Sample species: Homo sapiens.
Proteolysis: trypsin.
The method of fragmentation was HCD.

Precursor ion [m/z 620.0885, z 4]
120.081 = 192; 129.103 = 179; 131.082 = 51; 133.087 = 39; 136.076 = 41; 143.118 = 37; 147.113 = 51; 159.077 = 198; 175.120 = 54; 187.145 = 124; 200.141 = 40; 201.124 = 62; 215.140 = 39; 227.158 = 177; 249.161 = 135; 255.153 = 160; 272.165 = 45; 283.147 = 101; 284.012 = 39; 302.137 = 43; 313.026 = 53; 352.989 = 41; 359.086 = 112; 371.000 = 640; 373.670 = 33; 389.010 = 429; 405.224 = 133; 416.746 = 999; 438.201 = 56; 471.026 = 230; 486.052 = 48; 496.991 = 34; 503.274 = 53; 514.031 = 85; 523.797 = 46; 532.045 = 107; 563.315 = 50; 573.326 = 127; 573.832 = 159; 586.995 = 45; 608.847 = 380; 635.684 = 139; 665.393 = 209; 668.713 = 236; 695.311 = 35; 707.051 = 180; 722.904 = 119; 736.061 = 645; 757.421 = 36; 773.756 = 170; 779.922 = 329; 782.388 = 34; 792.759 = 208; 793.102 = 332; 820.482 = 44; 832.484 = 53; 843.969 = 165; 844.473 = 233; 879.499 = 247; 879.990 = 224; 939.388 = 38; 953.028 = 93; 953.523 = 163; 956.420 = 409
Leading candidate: TGISDVFAKNDLAVVDVRIGMTR
Conf.: near certain, 99%
Other possibilities: none found
PTMs: none
Molecular formula: C107H181N31O34S
Monoisotopic mass: 2476.3108 Da
Error: +5.7 ppm
Explained intensity: 56%
Cleavages seen: 16 of 22
Protein: Nucleolin (NCL, P19338)
Protein positions: 325-347
Peak labels:
120.081 = 192 "imm(F)"; 129.103 = 179 "n/a"; 131.082 = 51 "a2"; 133.087 = 39 "n/a"; 136.076 = 41 "n/a"; 143.118 = 37 "n/a"; 147.113 = 51 "n/a"; 159.077 = 198 "b2"; 175.120 = 54 "y1"; 187.145 = 124 "n/a"; 200.141 = 40 "internal AK"; 201.124 = 62 "internal IS"; 215.140 = 39 "n/a"; 227.158 = 177 "n/a"; 249.161 = 135 "n/a"; 255.153 = 160 "n/a"; 272.165 = 45 "b3"; 283.147 = 101 "n/a"; 284.012 = 39 "n/a"; 302.137 = 43 "internal SDV"; 313.026 = 53 "n/a"; 352.989 = 41 "n/a"; 359.086 = 112 "n/a"; 371.000 = 640 "n/a"; 373.670 = 33 "n/a"; 389.010 = 429 "n/a"; 405.224 = 133 "n/a"; 416.746 = 999 "y7^2"; 438.201 = 56 "n/a"; 471.026 = 230 "n/a"; 486.052 = 48 "n/a"; 496.991 = 34 "n/a"; 503.274 = 53 "n/a"; 514.031 = 85 "n/a"; 523.797 = 46 "y9^2"; 532.045 = 107 "n/a"; 563.315 = 50 "n/a"; 573.326 = 127 "y10^2"; 573.832 = 159 "y10^2+i"; 586.995 = 45 "n/a"; 608.847 = 380 "y11^2"; 635.684 = 139 "y17^3"; 665.393 = 209 "y12^2"; 668.713 = 236 "y18^3"; 695.311 = 35 "n/a"; 707.051 = 180 "y19^3"; 722.904 = 119 "y13^2"; 736.061 = 645 "y20^3"; 757.421 = 36 "n/a"; 773.756 = 170 "y21^3"; 779.922 = 329 "y14^2"; 782.388 = 34 "n/a"; 792.759 = 208 "y22^3"; 793.102 = 332 "n/a"; 820.482 = 44 "n/a"; 832.484 = 53 "y7"; 843.969 = 165 "y15^2"; 844.473 = 233 "y15^2+i"; 879.499 = 247 "y16^2"; 879.990 = 224 "n/a"; 939.388 = 38 "n/a"; 953.028 = 93 "y17^2"; 953.523 = 163 "y17^2+i"; 956.420 = 409 "n/a"